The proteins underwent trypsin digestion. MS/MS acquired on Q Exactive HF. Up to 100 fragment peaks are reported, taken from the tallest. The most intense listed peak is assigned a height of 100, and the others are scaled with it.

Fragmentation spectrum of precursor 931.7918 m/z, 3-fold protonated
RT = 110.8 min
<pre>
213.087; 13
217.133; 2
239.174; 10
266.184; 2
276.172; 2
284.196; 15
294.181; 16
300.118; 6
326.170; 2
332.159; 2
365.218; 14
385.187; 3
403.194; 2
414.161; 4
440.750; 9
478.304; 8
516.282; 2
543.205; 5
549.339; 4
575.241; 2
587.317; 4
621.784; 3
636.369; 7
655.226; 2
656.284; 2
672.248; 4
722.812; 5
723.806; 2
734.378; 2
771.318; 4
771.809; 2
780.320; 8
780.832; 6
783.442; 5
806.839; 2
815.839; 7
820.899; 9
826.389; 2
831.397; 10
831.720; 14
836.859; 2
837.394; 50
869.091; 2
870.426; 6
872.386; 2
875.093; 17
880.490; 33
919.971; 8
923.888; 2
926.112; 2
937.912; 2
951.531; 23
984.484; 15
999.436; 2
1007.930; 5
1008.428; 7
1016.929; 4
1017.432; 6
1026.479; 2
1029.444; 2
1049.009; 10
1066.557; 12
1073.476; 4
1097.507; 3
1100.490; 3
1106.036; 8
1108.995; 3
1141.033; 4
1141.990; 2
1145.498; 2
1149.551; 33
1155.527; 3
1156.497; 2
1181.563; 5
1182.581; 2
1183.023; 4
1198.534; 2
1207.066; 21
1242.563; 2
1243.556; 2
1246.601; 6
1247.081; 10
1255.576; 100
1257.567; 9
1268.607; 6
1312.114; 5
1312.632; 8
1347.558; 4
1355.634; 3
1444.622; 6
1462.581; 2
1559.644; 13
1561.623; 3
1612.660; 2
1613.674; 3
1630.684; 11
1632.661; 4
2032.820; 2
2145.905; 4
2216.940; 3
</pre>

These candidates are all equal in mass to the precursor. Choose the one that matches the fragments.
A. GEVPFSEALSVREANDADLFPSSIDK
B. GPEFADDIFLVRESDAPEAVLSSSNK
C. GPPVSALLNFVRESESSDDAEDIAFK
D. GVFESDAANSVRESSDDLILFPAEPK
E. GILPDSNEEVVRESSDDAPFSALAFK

Selected: E, GILPDSNEEVVRESSDDAPFSALAFK. Per candidate, the matched b and y ions number 0 for A, 1 for B, 3 for C, 0 for D and 25 for E.

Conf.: secure
Assignments: 213.087 -> int(PD); 266.184 -> b3-H2O; 276.172 -> y2-H2O; 284.196 -> b3; 294.181 -> y2; 300.118 -> int(PDS); 326.170 -> int(LPD); 332.159 -> int(PFS); 365.218 -> y3; 403.194 -> int(APFS); 414.161 -> int(PDSN); 440.750 -> y8 2+; 478.304 -> y4; 516.282 -> int(PFSAL); 543.205 -> int(PDSNE); 549.339 -> y5; 587.317 -> int(PFSALA); 636.369 -> y6; 672.248 -> int(PDSNEE); 783.442 -> y7; 820.899 -> y15 2+; 826.389 -> b8; 837.394 -> y23 3+; 870.426 -> y16 2+; 875.093 -> y24 3+; 880.490 -> y8; 919.971 -> y17 2+; 926.112 -> precursor-NH3 3+; 951.531 -> y9; 984.484 -> y18 2+; 1049.009 -> y19 2+; 1066.557 -> y10; 1097.507 -> y20-NH3 2+; 1106.036 -> y20 2+; 1141.033 -> y21-NH3 2+; 1149.551 -> y21 2+; 1181.563 -> y11; 1198.534 -> y22-NH3 2+; 1207.066 -> y22 2+; 1246.601 -> y23-H2O 2+; 1247.081 -> y23-NH3 2+; 1255.576 -> y23 2+; 1268.607 -> y12; 1312.114 -> y24 2+; 1355.634 -> y13